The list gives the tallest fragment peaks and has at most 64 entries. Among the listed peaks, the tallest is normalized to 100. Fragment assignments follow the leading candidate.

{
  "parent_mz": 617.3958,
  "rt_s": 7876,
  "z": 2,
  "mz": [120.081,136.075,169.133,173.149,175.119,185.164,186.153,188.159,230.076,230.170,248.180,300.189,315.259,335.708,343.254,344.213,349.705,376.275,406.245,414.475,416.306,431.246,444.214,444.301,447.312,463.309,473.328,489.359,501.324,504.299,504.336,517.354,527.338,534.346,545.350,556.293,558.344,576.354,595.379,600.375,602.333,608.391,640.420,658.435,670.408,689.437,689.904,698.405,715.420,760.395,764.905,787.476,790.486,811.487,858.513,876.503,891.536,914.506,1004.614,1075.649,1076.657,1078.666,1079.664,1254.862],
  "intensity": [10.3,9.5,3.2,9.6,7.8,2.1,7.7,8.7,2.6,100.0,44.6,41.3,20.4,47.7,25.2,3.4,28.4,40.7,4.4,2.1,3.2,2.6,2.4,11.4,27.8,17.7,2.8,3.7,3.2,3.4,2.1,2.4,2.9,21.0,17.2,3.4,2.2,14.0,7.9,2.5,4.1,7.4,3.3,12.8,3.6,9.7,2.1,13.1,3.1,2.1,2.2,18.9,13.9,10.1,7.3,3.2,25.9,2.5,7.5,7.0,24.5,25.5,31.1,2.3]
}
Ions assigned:
- y1, 376.275
- y2, 447.312
- y3, 576.354
- y4, 689.437
- y5, 790.486
- y6, 891.536
- b1, 343.254
- b2, 444.301
- b3, 545.350
- b4, 658.435
- b5, 787.476
- b6, 858.513
- y3-H2O, 558.344
- b3-H2O, 527.338
- b4-H2O, 640.420
- a1, 315.259
- a2, 416.306
- a3, 517.354
- precursor-H2O(2+), 608.391
- whole tag, 230.170
Proposed peptide: (tmt)-LTTLEAK(tmt)
Confidence: weak
Could also be: (tmt)-LTTIEAK(tmt), weak
The sequence fits with Ile and with Leu.
Measured neutral mass: 1232.777 Da

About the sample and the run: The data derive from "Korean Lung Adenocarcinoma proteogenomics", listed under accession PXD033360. Sample: Homo sapiens. The sample: material: lung tissue; clinical group: never-smoker lung adenocarcinoma without EGFR or ALK alteration; extract: tryptic peptides, high-pH reversed-phase fraction, global proteome; fraction: 11. Peptides were produced with trypsin as the protease. Instrument = Q Exactive; fragmentation = HCD.